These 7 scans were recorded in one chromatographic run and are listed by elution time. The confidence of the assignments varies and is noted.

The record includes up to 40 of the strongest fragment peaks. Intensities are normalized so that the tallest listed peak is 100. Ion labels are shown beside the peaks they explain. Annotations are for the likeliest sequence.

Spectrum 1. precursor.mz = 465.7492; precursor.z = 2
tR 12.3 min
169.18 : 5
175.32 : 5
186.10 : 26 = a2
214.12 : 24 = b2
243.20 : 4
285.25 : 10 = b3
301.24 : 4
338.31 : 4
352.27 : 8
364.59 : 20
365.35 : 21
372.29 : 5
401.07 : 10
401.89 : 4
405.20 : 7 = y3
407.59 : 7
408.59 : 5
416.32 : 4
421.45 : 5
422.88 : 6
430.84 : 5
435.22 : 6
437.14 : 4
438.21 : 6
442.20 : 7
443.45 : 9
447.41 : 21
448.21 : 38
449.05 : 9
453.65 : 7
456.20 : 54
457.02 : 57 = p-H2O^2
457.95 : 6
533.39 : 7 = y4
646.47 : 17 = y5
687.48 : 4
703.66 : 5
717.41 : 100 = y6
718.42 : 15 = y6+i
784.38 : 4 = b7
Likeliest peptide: NVALQEEK
Confidence: 95%
Formula: C39H67N11O15 | Monoisotopic mass: 929.4818 Da | Precursor neutral mass: 929.484 Da

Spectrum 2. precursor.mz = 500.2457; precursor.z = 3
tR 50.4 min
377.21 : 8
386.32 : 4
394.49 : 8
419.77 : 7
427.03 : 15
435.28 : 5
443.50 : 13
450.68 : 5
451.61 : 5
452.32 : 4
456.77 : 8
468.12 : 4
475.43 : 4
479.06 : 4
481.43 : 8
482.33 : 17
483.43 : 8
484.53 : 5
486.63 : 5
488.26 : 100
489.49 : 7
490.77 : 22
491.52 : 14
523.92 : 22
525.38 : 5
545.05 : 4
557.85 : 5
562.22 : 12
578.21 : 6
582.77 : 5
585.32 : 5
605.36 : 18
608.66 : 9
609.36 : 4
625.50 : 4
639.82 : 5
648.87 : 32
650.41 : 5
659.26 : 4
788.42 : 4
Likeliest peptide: no confident match
Precursor neutral mass: 1497.715 Da

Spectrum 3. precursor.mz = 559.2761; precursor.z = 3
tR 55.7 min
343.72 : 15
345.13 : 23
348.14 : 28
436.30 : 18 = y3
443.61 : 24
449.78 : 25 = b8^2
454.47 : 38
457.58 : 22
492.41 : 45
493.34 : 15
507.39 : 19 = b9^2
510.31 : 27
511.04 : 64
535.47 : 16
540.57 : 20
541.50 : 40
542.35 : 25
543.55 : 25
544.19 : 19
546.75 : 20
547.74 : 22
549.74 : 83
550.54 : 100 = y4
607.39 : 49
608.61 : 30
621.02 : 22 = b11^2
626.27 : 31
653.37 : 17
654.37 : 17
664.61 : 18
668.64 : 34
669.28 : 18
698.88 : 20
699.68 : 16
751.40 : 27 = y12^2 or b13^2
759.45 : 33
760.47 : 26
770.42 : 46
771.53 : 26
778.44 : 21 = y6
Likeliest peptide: SSERPPMLDINFNR
Confidence: 35%
Precursor neutral mass: 1674.806 Da

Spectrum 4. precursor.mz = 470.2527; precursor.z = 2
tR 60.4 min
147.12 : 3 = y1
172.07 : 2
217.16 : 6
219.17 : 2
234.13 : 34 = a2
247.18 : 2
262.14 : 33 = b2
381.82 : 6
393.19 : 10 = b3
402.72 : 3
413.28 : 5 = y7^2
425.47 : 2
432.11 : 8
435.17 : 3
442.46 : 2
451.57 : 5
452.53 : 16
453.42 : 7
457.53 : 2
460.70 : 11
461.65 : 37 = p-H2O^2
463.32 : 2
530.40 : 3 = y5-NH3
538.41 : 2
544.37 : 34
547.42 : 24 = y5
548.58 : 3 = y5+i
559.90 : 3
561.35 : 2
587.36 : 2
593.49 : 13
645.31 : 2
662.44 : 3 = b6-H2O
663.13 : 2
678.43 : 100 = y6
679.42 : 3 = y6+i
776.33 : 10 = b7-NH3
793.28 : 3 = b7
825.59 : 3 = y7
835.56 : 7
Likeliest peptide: NFMSSLLK
Confidence: 85%
Formula: C42H70N10O12S | Monoisotopic mass: 938.4895 Da | Precursor neutral mass: 938.491 Da

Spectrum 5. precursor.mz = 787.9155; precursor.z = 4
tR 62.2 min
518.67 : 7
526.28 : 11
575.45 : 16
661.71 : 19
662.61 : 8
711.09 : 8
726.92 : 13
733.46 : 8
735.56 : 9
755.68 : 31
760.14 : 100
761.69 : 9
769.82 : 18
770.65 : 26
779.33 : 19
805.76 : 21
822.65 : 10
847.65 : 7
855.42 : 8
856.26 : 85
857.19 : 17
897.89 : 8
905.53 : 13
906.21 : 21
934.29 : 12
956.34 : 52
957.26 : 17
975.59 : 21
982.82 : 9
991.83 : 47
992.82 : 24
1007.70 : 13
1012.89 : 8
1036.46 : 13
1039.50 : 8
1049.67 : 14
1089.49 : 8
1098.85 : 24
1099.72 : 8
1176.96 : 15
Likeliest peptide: no peptide assigned
Precursor neutral mass: 3147.633 Da

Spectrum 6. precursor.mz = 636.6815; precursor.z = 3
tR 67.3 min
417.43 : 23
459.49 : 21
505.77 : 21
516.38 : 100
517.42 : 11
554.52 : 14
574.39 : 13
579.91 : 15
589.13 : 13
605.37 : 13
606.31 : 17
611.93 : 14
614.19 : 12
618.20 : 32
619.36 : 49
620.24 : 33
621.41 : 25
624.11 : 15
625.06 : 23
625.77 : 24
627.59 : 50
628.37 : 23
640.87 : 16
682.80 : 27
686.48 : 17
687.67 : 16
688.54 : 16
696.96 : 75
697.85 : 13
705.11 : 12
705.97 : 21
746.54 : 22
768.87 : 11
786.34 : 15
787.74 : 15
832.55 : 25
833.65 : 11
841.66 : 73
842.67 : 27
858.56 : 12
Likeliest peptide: no confident match
Precursor neutral mass: 1907.023 Da

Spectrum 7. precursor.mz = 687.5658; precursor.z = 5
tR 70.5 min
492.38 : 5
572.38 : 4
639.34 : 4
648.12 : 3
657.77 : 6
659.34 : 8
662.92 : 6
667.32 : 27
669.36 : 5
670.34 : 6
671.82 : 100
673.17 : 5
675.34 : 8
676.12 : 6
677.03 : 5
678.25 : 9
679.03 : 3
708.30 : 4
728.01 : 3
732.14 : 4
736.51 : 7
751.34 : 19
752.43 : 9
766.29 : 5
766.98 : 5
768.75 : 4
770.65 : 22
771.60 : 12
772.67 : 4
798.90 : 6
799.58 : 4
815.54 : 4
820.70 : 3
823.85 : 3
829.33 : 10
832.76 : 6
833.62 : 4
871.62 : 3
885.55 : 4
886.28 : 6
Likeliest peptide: no peptide assigned
Precursor neutral mass: 3432.793 Da

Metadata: organism=Magallana gigas. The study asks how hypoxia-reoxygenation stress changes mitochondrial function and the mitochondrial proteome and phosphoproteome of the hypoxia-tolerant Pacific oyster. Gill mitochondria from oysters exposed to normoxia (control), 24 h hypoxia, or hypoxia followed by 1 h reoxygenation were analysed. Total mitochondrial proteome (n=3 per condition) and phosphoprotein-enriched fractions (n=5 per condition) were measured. Conditions of this sample: material: gill mitochondria. Digest: trypsin. Fragmentation: CID. Fragments were measured at unit resolution, so match them within 0.5 m/z.